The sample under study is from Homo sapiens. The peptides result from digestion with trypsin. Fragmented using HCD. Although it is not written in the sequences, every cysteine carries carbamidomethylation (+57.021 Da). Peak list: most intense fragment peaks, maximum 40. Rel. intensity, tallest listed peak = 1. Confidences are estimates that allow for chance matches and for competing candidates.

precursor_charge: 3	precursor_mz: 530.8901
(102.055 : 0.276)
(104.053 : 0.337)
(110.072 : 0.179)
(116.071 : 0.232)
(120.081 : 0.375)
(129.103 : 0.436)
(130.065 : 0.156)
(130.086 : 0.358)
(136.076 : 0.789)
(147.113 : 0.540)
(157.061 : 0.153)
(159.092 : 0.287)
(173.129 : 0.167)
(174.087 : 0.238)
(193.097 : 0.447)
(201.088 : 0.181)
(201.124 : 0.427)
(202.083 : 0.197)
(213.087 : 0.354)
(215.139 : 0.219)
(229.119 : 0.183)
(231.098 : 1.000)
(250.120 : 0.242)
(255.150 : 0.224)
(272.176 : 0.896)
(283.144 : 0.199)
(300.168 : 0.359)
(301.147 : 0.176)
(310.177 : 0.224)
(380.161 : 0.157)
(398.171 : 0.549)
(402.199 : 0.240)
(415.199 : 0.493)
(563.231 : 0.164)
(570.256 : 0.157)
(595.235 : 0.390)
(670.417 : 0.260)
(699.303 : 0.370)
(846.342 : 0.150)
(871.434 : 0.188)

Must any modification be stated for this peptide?
The answer is yes: oxidation on M8.

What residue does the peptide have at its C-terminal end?
Lysine (K).

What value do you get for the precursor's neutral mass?
In daltons, 1589.648, from (m/z − 1.00728) × 3.

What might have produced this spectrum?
{"NSVTPDMM[Oxidation]EEMYK": 0.95, "NSVTPDM[Oxidation]MEEMYK": 0.05}

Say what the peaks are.
102.055 immonium E, 104.053 immonium M, 129.103 y1-H2O, 130.086 y1-NH3, 136.076 immonium Y, 147.113 y1, 174.087 a2, 202.083 b2, 283.144 b3-H2O, 310.177 y2, 402.199 b4, 563.231 y9-CH4SO^2, 570.256 y4, 595.235 y9^2, 699.303 y5, 846.342 y6

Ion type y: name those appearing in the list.
y1, y2, y4, y5, y6 and y9.